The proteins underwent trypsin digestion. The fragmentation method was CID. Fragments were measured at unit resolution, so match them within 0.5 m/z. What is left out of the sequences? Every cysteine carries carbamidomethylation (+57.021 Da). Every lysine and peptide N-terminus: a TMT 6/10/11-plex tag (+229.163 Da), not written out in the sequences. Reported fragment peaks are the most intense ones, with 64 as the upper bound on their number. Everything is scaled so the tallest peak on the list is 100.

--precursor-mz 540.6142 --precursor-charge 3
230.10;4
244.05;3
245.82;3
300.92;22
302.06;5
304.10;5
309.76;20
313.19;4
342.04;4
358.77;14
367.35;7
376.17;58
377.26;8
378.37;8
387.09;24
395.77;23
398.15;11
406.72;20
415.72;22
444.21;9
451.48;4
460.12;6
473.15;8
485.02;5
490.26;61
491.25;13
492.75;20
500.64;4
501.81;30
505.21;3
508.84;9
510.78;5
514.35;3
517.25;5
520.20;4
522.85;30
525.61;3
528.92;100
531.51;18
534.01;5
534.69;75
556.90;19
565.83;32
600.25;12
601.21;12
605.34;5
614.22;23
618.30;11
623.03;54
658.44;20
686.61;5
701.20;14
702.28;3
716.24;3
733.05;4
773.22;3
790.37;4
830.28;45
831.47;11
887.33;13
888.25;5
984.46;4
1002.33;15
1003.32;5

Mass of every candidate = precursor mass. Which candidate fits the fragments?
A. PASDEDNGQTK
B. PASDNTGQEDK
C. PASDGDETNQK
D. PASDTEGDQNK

Answer: D (PASDTEGDQNK). Ion types: b and y; matched: 6 for A, 7 for B, 8 for C and 18 for D.

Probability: 99%
Peaks accounted for: {"376.17": "y1 +K", "490.26": "y2 +N", "618.30": "y3 +Q", "309.76": "y3 2+", "790.37": "y5 +GD", "395.77": "y5 2+", "460.12": "y6 2+ +E", "510.78": "y7 2+ +T", "398.15": "b2 +PA", "600.25": "b4 +SD", "701.20": "b5 +T", "830.28": "b6 +E", "415.72": "b6 2+", "887.33": "b7 +G", "444.21": "b7 2+", "1002.33": "b8 +D", "501.81": "b8 2+", "565.83": "b9 2+ +Q", "623.03": "b10 2+ +N", "473.15": "y2-NH3", "601.21": "y3-NH3", "716.24": "y4-NH3", "342.04": "b5-H2O 2+", "406.72": "b6-H2O 2+", "492.75": "b8-H2O 2+", "556.90": "b9-H2O 2+", "387.09": "y5-NH3 2+ or y5-H2O 2+", "534.69": "p-H2O 3+", "377.26": "y1 isotope", "491.25": "y2 isotope", "702.28": "b5 isotope", "831.47": "b6 isotope", "888.25": "b7 isotope", "1003.32": "b8 isotope"}